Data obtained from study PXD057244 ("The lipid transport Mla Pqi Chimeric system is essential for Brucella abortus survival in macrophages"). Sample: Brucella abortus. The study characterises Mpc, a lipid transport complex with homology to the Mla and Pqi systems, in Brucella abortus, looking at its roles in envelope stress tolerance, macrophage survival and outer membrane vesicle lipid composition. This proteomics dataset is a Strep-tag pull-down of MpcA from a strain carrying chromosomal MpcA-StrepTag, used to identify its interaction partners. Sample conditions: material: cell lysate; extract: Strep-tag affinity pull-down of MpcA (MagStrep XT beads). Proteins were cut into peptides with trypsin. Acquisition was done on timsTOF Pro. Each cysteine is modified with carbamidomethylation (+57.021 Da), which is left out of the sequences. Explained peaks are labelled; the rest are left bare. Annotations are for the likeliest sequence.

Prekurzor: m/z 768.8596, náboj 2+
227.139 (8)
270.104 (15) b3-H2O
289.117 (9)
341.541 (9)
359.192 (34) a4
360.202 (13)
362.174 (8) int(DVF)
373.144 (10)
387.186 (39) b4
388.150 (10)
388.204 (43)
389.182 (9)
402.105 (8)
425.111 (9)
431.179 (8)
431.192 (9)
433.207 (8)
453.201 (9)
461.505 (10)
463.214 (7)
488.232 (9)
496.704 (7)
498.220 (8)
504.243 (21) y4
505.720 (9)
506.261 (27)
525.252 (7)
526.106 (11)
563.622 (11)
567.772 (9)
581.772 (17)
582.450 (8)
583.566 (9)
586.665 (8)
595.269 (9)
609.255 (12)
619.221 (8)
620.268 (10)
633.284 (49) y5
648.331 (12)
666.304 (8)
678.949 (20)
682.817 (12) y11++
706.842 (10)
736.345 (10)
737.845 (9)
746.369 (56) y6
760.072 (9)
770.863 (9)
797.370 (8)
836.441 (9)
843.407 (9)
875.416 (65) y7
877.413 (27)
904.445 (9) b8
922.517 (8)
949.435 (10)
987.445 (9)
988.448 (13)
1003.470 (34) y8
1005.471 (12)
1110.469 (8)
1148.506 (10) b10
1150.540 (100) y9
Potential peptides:
  ATDVFQELEDVDR	99%
Calculated mass: 1535.7104 Da; Precursor mass error: -3.7 ppm; Intensity explained: 45%; Bond coverage: 8 of 12; Protein match: Magnesium transporter MgtE (mgtE, Q578Z7); Protein positions: 97-109; Measured neutral mass: 1535.705 Da; Residues whose order the peaks leave open: A1-T2, D3-V4, V11-R13